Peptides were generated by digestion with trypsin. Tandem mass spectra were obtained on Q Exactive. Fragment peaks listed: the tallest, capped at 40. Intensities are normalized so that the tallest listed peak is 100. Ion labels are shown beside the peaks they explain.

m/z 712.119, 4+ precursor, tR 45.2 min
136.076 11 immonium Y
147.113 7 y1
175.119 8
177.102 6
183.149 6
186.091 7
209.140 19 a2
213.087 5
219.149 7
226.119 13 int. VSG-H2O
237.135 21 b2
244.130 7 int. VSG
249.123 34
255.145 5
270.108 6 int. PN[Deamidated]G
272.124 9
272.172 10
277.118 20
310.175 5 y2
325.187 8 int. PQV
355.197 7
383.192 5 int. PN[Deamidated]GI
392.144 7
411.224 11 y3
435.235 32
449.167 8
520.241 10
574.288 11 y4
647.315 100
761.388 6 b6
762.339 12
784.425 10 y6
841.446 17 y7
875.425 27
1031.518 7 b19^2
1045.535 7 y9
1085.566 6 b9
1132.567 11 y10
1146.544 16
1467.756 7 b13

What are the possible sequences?
1) HVVC[Carbamidomethyl]HKPQVPN[Deamidated]GIFVSGFGPLYTYK, 0.90

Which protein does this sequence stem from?
Complement component 4 binding protein alpha (C4BPA, A0A3Q2HVB6), residues 354 to 378.